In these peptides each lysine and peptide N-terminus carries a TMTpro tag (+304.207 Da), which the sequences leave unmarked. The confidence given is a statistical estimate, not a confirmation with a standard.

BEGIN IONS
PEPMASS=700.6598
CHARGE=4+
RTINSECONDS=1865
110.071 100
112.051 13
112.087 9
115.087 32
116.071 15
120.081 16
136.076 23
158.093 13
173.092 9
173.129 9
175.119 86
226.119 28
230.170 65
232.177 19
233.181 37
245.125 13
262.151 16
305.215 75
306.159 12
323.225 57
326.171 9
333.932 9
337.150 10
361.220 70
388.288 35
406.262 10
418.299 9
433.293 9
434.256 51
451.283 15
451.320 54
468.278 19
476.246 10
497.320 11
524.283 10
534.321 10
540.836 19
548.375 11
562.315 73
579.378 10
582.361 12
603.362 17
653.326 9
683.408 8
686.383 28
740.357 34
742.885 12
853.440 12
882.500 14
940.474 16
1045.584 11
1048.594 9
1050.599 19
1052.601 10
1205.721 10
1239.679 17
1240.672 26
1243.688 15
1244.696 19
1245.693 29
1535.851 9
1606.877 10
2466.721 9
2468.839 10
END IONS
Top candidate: KQQSIAGSADSKPIDVSR
Probability: 0.99
Other possibilities: -
PTMs: only the fixed ones; Chemical formula: C102[13C]21H210N28[15N]6O38; Calculated monoisotopic mass: 2798.6072 Da; Precursor error: +1.0 ppm; Explained intensity: 28%; Bond coverage: 10 of 17; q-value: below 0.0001
Identified fragments: [(175.119, "y1+"), (305.215, "intact tag"), (361.220, "y3+"), (686.383, "y6+"), (540.836, "b4++"), (603.362, "y8++"), (262.151, "y2+"), (245.125, "y2-NH3+"), (158.093, "y1-NH3+"), (497.320, "b3++"), (1205.721, "y8+"), (1606.877, "y13+"), (476.246, "y4+"), (433.293, "b2++"), (112.087, "immonium R-NH3"), (326.171, "internal PID")]

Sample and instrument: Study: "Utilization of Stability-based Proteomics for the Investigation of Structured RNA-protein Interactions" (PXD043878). Sample from Homo sapiens. Peptides were produced with trypsin as the protease. Mass spectrometer: Orbitrap Exploris 480. Fragmentation method: HCD.